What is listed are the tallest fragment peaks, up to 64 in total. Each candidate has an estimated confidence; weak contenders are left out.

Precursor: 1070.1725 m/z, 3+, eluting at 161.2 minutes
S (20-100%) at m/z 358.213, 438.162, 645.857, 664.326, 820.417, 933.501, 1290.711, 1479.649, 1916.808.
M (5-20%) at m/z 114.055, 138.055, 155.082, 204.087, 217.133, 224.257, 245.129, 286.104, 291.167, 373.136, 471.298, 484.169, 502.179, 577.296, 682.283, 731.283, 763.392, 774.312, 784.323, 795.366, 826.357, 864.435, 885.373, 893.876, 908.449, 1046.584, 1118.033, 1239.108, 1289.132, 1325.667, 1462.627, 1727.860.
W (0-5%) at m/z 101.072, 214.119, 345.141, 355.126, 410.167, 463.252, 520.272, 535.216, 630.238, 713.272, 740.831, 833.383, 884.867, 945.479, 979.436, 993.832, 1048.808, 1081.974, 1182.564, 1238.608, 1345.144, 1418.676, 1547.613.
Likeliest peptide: [Carbamyl]-EDC[Carbamidomethyl]ESPAPEADRPHQRPFLIGVSGGTASGK
Confidence: probable, 90%
Precursor error: -1.5 ppm
Matched intensity: 41%
Bonds covered: 10 of 29
Source protein: Uridine-cytidine kinase 1 (UCK1, Q9HA47)
Species: Homo sapiens
Precursor neutral mass: 3207.496 Da
Fragment assignments:
291.167: y3 +SGK
463.252: y5 +TA
520.272: y6 +G
577.296: y7 +G
664.326: y8 +S
763.392: y9 +V
820.417: y10 +G
933.501: y11 +I
1046.584: y12 +L
1290.711: y14 +PF
645.857: y14²⁺
1081.974: b18²⁺
358.213: internal-PFL
471.298: internal-PFLI
101.072: imm Q

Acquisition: The analysed material came from Homo sapiens. Sample conditions: material: cells; strain: 143B.TK- and its rho0 derivative (mixed); method: SILAC labelling, Q Exactive; silac mix: rho0 cells versus parental 143B.TK- cells. The spectra were recorded with HCD fragmentation.